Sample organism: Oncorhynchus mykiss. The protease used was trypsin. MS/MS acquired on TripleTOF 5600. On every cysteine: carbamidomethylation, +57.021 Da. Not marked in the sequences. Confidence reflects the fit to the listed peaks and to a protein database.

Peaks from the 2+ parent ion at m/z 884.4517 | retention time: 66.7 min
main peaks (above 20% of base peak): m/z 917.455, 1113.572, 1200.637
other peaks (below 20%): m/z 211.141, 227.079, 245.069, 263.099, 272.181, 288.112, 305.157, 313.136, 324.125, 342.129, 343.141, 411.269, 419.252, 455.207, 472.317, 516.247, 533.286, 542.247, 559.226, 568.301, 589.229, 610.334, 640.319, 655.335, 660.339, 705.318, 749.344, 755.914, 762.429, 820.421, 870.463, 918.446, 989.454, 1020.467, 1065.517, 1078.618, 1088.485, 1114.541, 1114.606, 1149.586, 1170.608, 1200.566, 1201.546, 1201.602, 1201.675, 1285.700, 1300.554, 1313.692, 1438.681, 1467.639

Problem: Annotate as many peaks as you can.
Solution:
533.286  y4
917.455  y8
1113.572  y10
1313.692  y12
762.429  y14(2+)
342.129  b3
568.301  b5
655.335  b6
305.157  y2-NH3
324.125  b3-H2O

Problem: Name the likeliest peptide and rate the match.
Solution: EDPLLSPVPASENPFR
Probability: 0.99
Runners-up: nothing close

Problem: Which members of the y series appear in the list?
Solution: y4, y8, y10, y12 and y14.

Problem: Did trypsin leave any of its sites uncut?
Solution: None.

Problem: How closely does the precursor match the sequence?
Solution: Referenced to the computed m/z of 884.4492, the error is +2.8 ppm.